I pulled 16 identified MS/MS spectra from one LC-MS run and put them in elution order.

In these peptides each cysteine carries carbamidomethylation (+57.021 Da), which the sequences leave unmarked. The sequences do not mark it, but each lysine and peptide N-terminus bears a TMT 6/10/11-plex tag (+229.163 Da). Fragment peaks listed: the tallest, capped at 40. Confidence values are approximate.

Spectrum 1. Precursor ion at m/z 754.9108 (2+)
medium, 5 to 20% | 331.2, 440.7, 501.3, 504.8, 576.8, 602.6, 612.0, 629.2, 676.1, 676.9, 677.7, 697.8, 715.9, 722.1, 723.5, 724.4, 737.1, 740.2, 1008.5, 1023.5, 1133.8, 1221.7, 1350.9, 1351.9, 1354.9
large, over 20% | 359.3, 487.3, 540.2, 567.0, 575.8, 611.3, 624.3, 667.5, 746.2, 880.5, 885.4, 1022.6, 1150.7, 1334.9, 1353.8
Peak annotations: 501.3: y5; 1022.6: y9; 1150.7: y10 +Q; 487.3: b2 +EQ; 624.3: b3 +H; 880.5: b5 +QQ; 1008.5: b6 +Q; 504.8: b6++; 1221.7: b9 +AAA; 611.3: b9++; 331.2: a1; 724.4: a4; 359.3: y3 or b1; 575.8: y10++ or b8++; 746.2: prec-H2O++; 1023.5: y9 13C
Sequence: EQHQQQAAALR (high)

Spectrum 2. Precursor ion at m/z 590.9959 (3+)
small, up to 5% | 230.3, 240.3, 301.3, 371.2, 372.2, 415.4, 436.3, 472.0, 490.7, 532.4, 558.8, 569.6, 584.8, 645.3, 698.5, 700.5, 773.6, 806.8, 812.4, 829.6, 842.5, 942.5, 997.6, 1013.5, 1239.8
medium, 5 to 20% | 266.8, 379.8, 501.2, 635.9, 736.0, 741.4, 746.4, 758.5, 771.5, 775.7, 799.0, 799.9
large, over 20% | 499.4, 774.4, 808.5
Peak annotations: 532.4: y2 +KR; 266.8: y2++; 758.5: y4 +PE; 379.8: y4++; 829.6: y5 +A; 415.4: y5++; 997.6: y7 +PA; 499.4: y7++; 635.9: y10++ +SGE; 700.5: y11++ +E; 736.0: y12++ +A; 301.3: b1 +A; 501.2: b3 +AE; 645.3: b5 +SG; 774.4: b6 +E; 942.5: b8 +PA; 1013.5: b9 +A; 799.0: b12++ +PEK; 741.4: y4-NH3
Sequence: AAESGEPAAPEKR (high)

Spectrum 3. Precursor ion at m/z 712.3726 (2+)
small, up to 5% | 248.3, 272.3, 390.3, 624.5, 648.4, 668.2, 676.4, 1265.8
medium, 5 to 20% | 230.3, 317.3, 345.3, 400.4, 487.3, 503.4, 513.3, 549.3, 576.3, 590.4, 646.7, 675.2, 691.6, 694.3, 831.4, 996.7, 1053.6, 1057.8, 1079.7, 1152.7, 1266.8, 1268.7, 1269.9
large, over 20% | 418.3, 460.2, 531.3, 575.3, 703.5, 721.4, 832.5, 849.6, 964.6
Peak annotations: 272.3: y2 +PR; 624.5: y6; 721.4: y7 +P; 849.6: y8 +Q; 964.6: y9 +D; 1079.7: y10 +D; 345.3: b1 +D; 460.2: b2 +D; 575.3: b3 +D; 996.7: b7; 1053.6: b8 +G; 1152.7: b9 +V; 832.5: y8-NH3; 531.3: y10-H2O++; 317.3: a1; 576.3: b3 13C
Sequence: DDDQPPVGVPR (high)

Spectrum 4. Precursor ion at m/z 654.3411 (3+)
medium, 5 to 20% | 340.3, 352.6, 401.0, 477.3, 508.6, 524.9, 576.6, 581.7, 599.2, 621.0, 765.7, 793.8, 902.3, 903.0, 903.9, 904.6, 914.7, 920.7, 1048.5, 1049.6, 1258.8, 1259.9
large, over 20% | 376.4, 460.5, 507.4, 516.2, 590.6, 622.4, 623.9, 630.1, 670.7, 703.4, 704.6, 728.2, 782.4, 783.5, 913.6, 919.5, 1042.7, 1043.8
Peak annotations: 376.4: y1 +K; 507.4: y2 +M; 622.4: y3 +D; 782.4: y4 +C; 919.5: y5 +H; 460.5: y5++; 1048.5: y6 +E; 524.9: y6++; 1258.8: y8 +PI; 630.1: y8++; 477.3: b2 +SC; 703.4: b4 +II; 352.6: b4++; 401.0: b5++ +P; 913.6: b6 +I; 1042.7: b7 +E; 590.6: b8++ +H; 670.7: b9++ +C; 728.2: b10++ +D; 793.8: b11++ +M; 621.0: y8-H2O++; 508.6: y2 13C; 704.6: b4 13C; 783.5: y4 13C; 1049.6: y6 13C
Sequence: SCIIPIEHCDMK (high)

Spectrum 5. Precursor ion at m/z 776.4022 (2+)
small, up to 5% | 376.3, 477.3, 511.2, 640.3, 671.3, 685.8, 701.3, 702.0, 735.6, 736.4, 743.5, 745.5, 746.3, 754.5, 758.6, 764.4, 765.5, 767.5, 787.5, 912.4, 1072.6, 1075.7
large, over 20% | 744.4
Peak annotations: 376.3: y1 +K; 477.3: y2 +T; 787.5: y4 +FY; 912.4: b5; 767.5: prec-H2O++
Sequence: DM[Oxidation]CIFYTK (fairly high)

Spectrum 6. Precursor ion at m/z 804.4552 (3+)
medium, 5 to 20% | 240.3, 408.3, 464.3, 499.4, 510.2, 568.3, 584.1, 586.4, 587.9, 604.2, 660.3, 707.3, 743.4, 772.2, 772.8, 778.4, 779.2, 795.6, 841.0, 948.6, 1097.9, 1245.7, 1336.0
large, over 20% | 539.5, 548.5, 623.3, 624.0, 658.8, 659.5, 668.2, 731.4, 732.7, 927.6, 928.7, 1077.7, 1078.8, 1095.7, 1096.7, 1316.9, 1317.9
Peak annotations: 731.4: y7; 927.6: y9 +PV; 464.3: y9++; 1095.7: y11 +PA; 548.5: y11++; 584.1: y12++ +A; 668.2: y14++ +PA; 732.7: y15++ +E; 499.4: b3 +AVV; 586.4: b4 +S; 948.6: b8; 1077.7: b9 +E; 587.9: b10++ +P; 1245.7: b11 +A; 623.3: b11++; 1316.9: b12 +A; 658.8: b12++; 707.3: b13++ +P; 743.4: b14++ +A; 841.0: b16++ +PV; 1317.9: y14-NH3; 539.5: b9++ or y11-H2O++; 1078.8: b9 13C; 1096.7: y11 13C
Sequence: AVVSPPPAEPAAPAPVPGSTTLR (fairly high)

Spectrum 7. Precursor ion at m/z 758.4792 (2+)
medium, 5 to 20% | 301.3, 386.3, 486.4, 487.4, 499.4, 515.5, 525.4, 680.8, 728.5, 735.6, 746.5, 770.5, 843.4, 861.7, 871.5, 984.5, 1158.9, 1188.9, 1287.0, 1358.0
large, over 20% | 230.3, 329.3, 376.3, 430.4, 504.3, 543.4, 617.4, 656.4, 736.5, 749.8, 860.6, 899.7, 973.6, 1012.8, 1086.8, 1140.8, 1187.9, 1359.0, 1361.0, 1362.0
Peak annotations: 376.3: y1 +K; 504.3: y2 +Q; 617.4: y3 +I; 746.5: y4 +E; 860.6: y5 +N; 973.6: y6 +I; 1086.8: y7 +I; 1187.9: y8 +T; 329.3: b1 +V; 430.4: b2 +T; 543.4: b3 +I; 656.4: b4 +I; 770.5: b5 +N; 899.7: b6 +E; 1012.8: b7 +I; 1140.8: b8 +Q; 486.4: y2-H2O; 728.5: y4-H2O; 843.4: y5-NH3; 525.4: b3-H2O; 301.3: a1; 515.5: a3; 871.5: a6; 984.5: a7; 487.4: y2-NH3 or y6++; 749.8: prec-H2O++; 861.7: y5 13C; 1188.9: y8 13C
Sequence: VTIINEIQK (high)

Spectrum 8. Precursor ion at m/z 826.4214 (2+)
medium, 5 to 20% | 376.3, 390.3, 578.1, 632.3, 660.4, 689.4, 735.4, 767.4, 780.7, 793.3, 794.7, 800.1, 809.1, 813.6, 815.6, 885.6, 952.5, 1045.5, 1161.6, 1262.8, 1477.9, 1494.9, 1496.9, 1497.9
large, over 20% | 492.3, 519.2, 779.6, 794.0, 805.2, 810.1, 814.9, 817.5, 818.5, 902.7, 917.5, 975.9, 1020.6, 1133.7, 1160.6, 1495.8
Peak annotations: 492.3: y4; 735.4: y6 +QD; 1020.6: y9 +GEV; 1133.7: y10 +L; 1262.8: y11 +E; 390.3: b1 +C; 519.2: b2 +E; 632.3: b3 +L; 689.4: b4 +G; 917.5: b6 +EV; 1045.5: b7 +Q; 1160.6: b8 +D; 817.5: prec-H2O++; 1161.6: b8 13C
Sequence: CELGEVQDFLGR (high)

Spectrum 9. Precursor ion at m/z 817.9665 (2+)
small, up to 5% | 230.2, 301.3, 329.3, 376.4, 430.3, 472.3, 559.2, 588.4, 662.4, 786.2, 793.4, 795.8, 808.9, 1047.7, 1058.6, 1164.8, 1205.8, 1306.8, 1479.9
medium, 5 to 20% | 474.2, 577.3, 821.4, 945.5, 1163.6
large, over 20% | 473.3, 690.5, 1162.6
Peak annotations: 376.4: y1 +K; 473.3: y2 +P; 588.4: y3 +D; 945.5: y6 +MPE; 1058.6: y7 +L; 1306.8: y9 +TF; 329.3: b1 +V; 430.3: b2 +T; 577.3: b3 +F; 690.5: b4 +L; 821.4: b5 +M; 1047.7: b7 +PE; 1162.6: b8 +D; 301.3: a1; 793.4: a5; 808.9: prec-H2O++; 474.2: y2 13C; 1163.6: b8 13C
Sequence: VTFLMPEDPK (high)

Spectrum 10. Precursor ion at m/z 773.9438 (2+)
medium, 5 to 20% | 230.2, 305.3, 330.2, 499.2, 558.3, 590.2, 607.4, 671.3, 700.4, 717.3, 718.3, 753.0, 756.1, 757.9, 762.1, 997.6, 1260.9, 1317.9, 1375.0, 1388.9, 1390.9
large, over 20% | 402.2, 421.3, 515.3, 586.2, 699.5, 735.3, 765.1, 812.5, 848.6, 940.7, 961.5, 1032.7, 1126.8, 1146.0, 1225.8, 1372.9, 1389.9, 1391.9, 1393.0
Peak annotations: 421.3: y3 +VFR; 607.4: y5 +GE; 735.3: y6 +Q; 848.6: y7 +I; 961.5: y8 +I; 1032.7: y9 +A; 1146.0: y10 +L; 1260.9: y11 +D; 402.2: b2 +GD; 515.3: b3 +L; 586.2: b4 +A; 699.5: b5 +I; 812.5: b6 +I; 940.7: b7 +Q; 997.6: b8 +G; 1126.8: b9 +E; 1225.8: b10 +V; 1372.9: b11 +F; 305.3: y2-NH3; 590.2: y5-NH3; 717.3: y6-H2O; 558.3: a4; 671.3: a5; 765.1: prec-H2O++; 700.4: b5 13C
Sequence: GDLAIIQGEVFR (high)

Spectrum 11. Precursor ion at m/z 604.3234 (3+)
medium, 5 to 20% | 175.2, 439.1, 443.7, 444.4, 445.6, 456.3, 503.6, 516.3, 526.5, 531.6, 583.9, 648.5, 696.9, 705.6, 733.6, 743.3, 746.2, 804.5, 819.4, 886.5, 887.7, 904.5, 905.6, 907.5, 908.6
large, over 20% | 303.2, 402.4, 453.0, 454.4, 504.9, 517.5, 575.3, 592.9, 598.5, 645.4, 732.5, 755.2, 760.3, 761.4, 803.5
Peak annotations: 175.2: y1 +R; 303.2: y2 +Q; 516.3: y4 +NV; 645.4: y5 +E; 760.3: y6 +D; 907.5: y7 +F; 454.4: y7++; 504.9: y8++ +T; 456.3: b2 +II; 732.5: b4 +FE; 803.5: b5 +A; 904.5: b6 +T; 453.0: b6++; 526.5: b7++ +F; 583.9: b8++ +D; 648.5: b9++ +E; 705.6: b10++ +N; 755.2: b11++ +V; 886.5: b6-H2O; 443.7: b6-H2O++; 517.5: b7-H2O++; 402.4: b5++ or y3; 598.5: prec-H2O+++; 733.6: b4 13C; 761.4: y6 13C; 804.5: b5 13C; 887.7: b6-H2O 13C; 905.6: b6 13C
Sequence: IIFEATFDENVQR (high)

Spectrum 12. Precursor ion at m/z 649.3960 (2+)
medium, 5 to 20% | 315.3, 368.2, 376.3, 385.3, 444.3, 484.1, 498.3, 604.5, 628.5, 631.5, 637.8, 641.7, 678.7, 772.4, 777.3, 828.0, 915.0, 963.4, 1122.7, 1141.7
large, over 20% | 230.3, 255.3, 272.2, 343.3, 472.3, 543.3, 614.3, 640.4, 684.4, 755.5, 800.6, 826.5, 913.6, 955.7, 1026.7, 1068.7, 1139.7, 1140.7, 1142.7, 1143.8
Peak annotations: 272.2: y2 +PR; 385.3: y3 +L; 498.3: y4 +L; 684.4: y5 +W; 755.5: y6 +A; 826.5: y7 +A; 955.7: y8 +E; 343.3: b1 +L; 472.3: b2 +E; 543.3: b3 +A; 614.3: b4 +A; 800.6: b5 +W; 913.6: b6 +L; 1026.7: b7 +L; 255.3: y2-NH3; 368.2: y3-NH3; 315.3: a1; 444.3: a2; 772.4: a5; 640.4: prec-H2O++
Sequence: LEAAWLLPR (high)

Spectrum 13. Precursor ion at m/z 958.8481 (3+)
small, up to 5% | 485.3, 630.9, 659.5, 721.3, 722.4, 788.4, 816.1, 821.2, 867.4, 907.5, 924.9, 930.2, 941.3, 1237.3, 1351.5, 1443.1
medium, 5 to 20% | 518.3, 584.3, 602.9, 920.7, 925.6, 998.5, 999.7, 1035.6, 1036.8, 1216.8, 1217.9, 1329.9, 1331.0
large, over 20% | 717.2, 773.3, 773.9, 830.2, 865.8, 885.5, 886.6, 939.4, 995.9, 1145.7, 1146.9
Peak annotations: 788.4: y7; 885.5: y8 +P; 998.5: y9 +L; 1145.7: y10 +F; 1216.8: y11 +A; 1329.9: y12 +L; 1443.1: y13 +I; 722.4: y13++; 920.7: y18++; 485.3: b3 +ALA; 584.3: b4 +V; 721.3: b5 +H; 907.5: b7 +GE; 1035.6: b8 +Q; 518.3: b8++; 630.9: b11++ +PAG; 659.5: b12++ +G; 717.2: b13++ +D; 773.3: b14++ +I; 830.2: b15++ +L; 865.8: b16++ +A; 939.4: b17++ +F; 995.9: b18++ +L; 867.4: y8-H2O; 930.2: b17-H2O++; 886.6: y8 13C; 999.7: y9 13C; 1331.0: y12 13C
Sequence: ALAVHGEQPAGGDILAFLPGQAEVER (high)

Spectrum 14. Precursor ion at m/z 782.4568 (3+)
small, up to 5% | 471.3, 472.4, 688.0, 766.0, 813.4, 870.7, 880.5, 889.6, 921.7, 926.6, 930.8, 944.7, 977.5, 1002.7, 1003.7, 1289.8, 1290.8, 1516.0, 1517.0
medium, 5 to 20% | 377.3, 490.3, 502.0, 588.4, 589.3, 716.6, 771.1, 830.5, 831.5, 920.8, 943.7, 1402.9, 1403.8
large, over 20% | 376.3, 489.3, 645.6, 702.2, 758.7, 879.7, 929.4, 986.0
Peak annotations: 376.3: y1 +K; 489.3: y2 +I; 588.4: y3 +V; 716.6: y4 +Q; 830.5: y5 +N; 943.7: y6 +I; 471.3: b2 +LQ; 889.6: b6; 1002.7: b7 +L; 1289.8: b10 +DDG; 1402.9: b11 +I; 702.2: b11++; 1516.0: b12 +I; 758.7: b12++; 879.7: b14++ +NQ; 929.4: b15++ +V; 986.0: b16++ +I; 870.7: b14-H2O++; 645.6: b10++ or b4; 377.3: y1 13C; 490.3: y2 13C; 589.3: y3 13C; 831.5: y5 13C; 944.7: y6 13C; 1003.7: b7 13C; 1290.8: b10 13C; 1517.0: b12 13C
Sequence: LQSSMLLDDGIINQVIK (high)

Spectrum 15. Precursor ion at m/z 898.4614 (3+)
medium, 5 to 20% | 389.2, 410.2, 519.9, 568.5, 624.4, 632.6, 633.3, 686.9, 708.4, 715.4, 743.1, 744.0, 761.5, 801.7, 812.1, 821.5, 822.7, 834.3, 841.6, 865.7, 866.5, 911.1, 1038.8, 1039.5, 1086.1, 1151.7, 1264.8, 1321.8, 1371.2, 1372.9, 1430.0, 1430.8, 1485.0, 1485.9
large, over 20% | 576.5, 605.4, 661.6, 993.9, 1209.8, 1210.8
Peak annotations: 708.4: y6; 821.5: y7 +I; 1209.8: y10 +PYQ; 605.4: y10++; 1372.9: y11 +Y; 686.9: y11++; 1430.0: y12 +G; 715.4: y12++; 1038.8: b7; 519.9: b7++; 1151.7: b8 +I; 576.5: b8++; 1264.8: b9 +L; 1321.8: b10 +G; 661.6: b10++; 1485.0: b11 +Y; 743.1: b11++; 993.9: b15++; 761.5: b5-H2O; 1210.8: y10 13C
Sequence: NFSNSMQILGYPYQISLDAFR (fairly high)

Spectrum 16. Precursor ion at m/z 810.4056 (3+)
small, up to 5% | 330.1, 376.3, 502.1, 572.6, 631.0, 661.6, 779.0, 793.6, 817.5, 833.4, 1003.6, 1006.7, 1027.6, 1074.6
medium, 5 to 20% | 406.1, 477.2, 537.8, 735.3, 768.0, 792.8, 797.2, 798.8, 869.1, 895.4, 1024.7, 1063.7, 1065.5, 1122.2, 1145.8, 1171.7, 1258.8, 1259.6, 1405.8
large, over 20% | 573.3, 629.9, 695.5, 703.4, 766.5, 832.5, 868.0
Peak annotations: 695.5: y5; 766.5: y6 +A; 895.4: y7 +E; 1024.7: y8 +E; 1171.7: y9 +F; 817.5: b6; 1003.6: b7 +W; 1074.6: b8 +A; 1145.8: b9 +A; 573.3: b9++; 1258.8: b10 +L; 629.9: b10++; 1405.8: b11 +F; 703.4: b11++; 768.0: b12++ +E; 832.5: b13++ +E; 868.0: b14++ +A; 1063.7: b17++ +PFF; 1006.7: y8-H2O; 1259.6: b10 13C
Sequence: AASTQEWAALFEEAPFFER (high)

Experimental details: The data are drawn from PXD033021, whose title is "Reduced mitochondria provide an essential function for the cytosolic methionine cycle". Derived from Paratrimastix pyriformis. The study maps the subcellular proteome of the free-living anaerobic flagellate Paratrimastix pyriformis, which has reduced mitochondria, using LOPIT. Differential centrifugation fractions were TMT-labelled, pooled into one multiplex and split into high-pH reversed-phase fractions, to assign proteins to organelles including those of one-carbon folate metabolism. Sample details: material: cells; tmt channels: differential centrifugation subcellular fractions (LOPIT). Protease for the digest: trypsin. Spectra were acquired by CID fragmentation; the instrument was Orbitrap Fusion. Fragment tolerance: 0.5 m/z.